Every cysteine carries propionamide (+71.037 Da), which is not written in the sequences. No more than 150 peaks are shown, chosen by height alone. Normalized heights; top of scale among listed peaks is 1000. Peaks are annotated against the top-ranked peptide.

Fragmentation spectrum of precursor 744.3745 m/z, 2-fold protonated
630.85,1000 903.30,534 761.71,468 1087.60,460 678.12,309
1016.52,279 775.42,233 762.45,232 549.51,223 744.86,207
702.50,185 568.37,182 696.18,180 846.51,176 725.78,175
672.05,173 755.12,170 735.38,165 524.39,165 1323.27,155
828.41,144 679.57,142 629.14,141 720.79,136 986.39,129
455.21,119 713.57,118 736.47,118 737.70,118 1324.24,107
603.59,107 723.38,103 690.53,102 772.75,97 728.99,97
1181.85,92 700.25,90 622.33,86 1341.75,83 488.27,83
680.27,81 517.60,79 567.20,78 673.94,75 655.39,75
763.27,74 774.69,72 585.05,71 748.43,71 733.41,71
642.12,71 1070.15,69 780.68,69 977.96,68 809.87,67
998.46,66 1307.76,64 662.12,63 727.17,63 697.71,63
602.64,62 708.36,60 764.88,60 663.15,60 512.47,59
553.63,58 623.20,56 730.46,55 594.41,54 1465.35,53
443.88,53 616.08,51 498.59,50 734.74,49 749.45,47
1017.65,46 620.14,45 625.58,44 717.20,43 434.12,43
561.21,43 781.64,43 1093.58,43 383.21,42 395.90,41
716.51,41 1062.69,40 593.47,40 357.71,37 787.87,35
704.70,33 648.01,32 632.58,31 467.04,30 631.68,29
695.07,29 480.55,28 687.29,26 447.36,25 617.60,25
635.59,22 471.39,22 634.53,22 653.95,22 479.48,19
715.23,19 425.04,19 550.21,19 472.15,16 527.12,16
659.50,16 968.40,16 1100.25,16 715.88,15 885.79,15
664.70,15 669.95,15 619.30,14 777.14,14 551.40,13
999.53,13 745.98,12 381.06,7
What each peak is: 775.42: y7+ | 846.51: y8+ | 903.30: y9+ | 1016.52: y10+ | 1087.60: y11+ | 828.41: b10+ | 986.39: b12+ | 1341.75: b15+ | 998.46: y10-H2O+ | 383.21: b5-H2O+ | 455.21: b6-NH3+ | 568.37: b7-NH3+ | 735.38: prec-H2O++ | 1017.65: y10+ 13C
Match: ASNGAALGADGTNQIK [99%]
Calculated mass: 1486.7376 Da; Matched intensity: 23%; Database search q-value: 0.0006; Measured neutral mass: 1486.734 Da

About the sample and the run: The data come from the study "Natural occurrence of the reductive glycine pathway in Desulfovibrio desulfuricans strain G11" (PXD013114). Source species: Desulfovibrio falkowii. The sample: strain: G11 (DSM 7057); material: cells; medium: heterotrophic (acetate/H2/CO2/sulphate); time: late exponential phase. The peptides result from digestion with trypsin. The measurements used LTQ Orbitrap as the mass spectrometer and CID for fragmentation. Expect fragment mass errors of up to 0.5 m/z.